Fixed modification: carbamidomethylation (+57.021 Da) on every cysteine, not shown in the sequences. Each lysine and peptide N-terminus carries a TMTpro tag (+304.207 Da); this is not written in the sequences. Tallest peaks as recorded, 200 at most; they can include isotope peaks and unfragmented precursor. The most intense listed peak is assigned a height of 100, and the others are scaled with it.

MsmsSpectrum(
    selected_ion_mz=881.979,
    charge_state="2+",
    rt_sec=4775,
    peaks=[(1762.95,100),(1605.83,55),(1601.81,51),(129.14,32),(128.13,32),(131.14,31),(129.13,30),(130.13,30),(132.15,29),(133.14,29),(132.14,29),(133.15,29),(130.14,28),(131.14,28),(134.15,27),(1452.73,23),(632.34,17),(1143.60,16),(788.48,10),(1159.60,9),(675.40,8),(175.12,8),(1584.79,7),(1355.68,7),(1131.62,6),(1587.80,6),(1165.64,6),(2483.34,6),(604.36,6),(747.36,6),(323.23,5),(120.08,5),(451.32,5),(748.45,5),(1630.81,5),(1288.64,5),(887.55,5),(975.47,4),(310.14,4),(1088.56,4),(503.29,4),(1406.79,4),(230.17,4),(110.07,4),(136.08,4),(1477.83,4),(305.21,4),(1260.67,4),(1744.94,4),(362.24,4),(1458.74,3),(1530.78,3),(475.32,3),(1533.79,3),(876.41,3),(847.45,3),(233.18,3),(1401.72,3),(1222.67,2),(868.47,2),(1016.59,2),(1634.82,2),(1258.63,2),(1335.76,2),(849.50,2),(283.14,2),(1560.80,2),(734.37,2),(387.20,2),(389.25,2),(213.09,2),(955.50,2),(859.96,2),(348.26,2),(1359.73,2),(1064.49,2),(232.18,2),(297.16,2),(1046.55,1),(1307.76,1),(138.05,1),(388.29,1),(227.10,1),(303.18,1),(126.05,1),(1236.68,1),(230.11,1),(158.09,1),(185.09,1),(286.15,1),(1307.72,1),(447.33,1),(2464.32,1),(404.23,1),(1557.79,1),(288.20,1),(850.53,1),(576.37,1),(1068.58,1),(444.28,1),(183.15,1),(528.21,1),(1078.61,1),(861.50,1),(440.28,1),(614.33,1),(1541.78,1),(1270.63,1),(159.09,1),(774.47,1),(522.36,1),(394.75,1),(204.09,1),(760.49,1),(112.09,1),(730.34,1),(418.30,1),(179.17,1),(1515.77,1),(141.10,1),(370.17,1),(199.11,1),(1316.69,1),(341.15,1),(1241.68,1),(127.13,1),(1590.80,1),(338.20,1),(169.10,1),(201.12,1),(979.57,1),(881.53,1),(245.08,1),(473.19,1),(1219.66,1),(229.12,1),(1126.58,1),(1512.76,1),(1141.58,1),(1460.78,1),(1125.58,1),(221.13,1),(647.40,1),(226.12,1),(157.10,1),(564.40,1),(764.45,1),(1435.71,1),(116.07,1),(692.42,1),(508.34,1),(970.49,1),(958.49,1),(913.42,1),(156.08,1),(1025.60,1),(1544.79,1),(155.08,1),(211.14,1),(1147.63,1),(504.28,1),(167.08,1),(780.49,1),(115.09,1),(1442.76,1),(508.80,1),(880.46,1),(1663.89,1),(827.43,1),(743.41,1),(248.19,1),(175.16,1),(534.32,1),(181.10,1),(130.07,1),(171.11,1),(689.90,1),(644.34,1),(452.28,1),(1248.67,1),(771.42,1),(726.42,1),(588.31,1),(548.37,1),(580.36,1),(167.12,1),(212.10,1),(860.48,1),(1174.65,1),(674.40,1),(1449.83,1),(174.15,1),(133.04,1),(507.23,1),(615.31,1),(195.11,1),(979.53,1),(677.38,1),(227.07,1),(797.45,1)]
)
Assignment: GLEAIVEDEVTQR - high
Modified residues: only the fixed ones; Theoretical neutral mass: 1761.9433 Da; Intensity explained: 63%; Bonds covered: 12 of 12; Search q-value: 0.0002; Precursor neutral mass: 1761.943 Da; Stretches of unproven order: none
Fragment ions: 175.12 = y1; 303.18 = y2; 404.23 = y3; 503.29 = y4; 632.34 = y5; 747.36 = y6; 876.41 = y7; 975.47 = y8; 1088.56 = y9; 1159.60 = y10; 1288.64 = y11; 1401.72 = y12; 362.24 = b1; 475.32 = b2; 604.36 = b3; 675.40 = b4; 788.48 = b5; 887.55 = b6; 1016.59 = b7; 1131.62 = b8; 1260.67 = b9; 1359.73 = b10; 1460.78 = b11; 158.09 = y1-NH3; 286.15 = y2-NH3; 387.20 = y3-NH3; 614.33 = y5-H2O; 615.31 = y5-NH3; 730.34 = y6-NH3; 1141.58 = y10-H2O; 1270.63 = y11-H2O; 1442.76 = b11-H2O; 447.33 = a2; 576.37 = a3; 647.40 = a4; 760.49 = a5; 1762.95 = precursor; 473.19 = int(VEDE); 112.09 = imm(R-NH3); 305.21 = whole tag; 127.13 = tag reporter; 128.13 = tag reporter; 129.13 = tag reporter; 129.14 = tag reporter; 130.13 = tag reporter; 130.14 = tag reporter; 131.14 = tag reporter; 131.14 = tag reporter; 132.14 = tag reporter; 132.15 = tag reporter; 133.14 = tag reporter; 133.15 = tag reporter; 134.15 = tag reporter

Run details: Biological source: Rattus norvegicus. Recorded for this sample: material: hippocampus; time: aged (70 weeks old at start); tmt mix: ethanol gavage and water gavage rats; fraction: 12. The protease here was trypsin. MS/MS acquired on Q Exactive HF.